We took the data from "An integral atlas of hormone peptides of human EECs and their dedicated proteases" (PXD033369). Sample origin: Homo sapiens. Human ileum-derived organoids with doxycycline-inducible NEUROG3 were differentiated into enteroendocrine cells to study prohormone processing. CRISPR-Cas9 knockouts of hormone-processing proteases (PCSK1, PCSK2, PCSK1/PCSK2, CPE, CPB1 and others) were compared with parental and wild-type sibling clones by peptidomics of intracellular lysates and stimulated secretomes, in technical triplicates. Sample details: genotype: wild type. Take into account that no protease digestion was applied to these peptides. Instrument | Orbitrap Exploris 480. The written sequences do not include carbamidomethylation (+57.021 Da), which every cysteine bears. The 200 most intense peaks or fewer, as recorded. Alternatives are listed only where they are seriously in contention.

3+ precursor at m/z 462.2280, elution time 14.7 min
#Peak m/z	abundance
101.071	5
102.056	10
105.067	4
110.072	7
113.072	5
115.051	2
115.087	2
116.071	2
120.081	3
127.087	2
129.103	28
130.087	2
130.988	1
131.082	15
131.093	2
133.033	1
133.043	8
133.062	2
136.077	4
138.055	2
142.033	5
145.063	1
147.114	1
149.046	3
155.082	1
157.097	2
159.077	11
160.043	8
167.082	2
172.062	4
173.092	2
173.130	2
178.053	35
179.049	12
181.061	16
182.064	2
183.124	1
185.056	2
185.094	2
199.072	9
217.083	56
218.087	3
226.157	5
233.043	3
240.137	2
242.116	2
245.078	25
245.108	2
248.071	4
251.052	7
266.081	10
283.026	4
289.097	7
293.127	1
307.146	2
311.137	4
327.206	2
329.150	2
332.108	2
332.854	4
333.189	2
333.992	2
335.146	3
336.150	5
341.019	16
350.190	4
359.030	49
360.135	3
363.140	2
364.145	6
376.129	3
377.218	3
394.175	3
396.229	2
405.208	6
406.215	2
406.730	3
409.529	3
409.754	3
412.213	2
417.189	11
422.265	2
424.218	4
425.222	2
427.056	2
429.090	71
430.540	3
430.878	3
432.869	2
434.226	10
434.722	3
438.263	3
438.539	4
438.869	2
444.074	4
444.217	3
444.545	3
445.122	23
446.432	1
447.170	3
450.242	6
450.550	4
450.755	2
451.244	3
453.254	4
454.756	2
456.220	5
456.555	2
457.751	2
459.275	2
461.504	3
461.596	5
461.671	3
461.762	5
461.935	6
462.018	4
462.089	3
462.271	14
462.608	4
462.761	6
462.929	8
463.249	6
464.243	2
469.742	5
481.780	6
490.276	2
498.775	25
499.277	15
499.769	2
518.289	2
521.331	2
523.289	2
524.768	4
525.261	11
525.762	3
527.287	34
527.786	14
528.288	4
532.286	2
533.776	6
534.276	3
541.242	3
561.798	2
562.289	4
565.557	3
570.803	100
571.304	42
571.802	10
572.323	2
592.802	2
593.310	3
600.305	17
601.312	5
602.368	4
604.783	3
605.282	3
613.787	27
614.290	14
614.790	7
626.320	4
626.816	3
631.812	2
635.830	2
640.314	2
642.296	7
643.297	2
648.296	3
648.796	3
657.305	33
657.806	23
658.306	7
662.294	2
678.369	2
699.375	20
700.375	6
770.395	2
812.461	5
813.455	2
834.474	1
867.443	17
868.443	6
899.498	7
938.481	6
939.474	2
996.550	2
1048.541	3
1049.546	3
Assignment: DESGPSIVHRKC
Match confidence: very strong, 99%
Mods: only the fixed ones | Elemental formula: C56H93N19O20S | Monoisotopic mass: 1383.6565 Da | Precursor error: +4.1 ppm | Intensity explained: 35% | Bonds covered: 9 of 11 | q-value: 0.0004 | Precursor neutral mass: 1383.662 Da
Assigned peaks:
- 570.80: y10^2
- 217.08: a2
- 571.30: y10^2+i
- 527.29: y9^2
- 245.08: b2
- 498.78: y8^2
- 699.38: y5
- 600.31: y4
- 499.28: y8^2+i
- 527.79: y9^2+i
- 179.05: y1
- 102.06: immonium E
- 571.80: y10^2+2i
- 133.04: immonium C(cam)
- 899.50: y7
- 110.07: immonium H
- 700.38: y5+i
- 601.31: y4+i
- 456.22: parent-H2O^3
- 812.46: y6
- 350.19: y5^2
- 626.32: y11-H2O^2
- 562.29: y10-NH3^2
- 528.29: y9^2+2i
- 218.09: a2+i
- 406.73: y6^2
- 242.12: internal-SGP
- 456.56: parent-H2O^3+i
- 307.15: y2
- 561.80: y10-H2O^2
- 521.33: internal-VHRK
- 422.27: internal-HRK
- 332.11: b3
- 996.55: y8
Further peaks fit a co-eluting peptide: ASCQAPKTFKSC [z=3] - b2 159.08, y2 266.08, y3 394.18, b4 447.17, y4 541.24, y5 642.30, y7 867.44, y8 938.48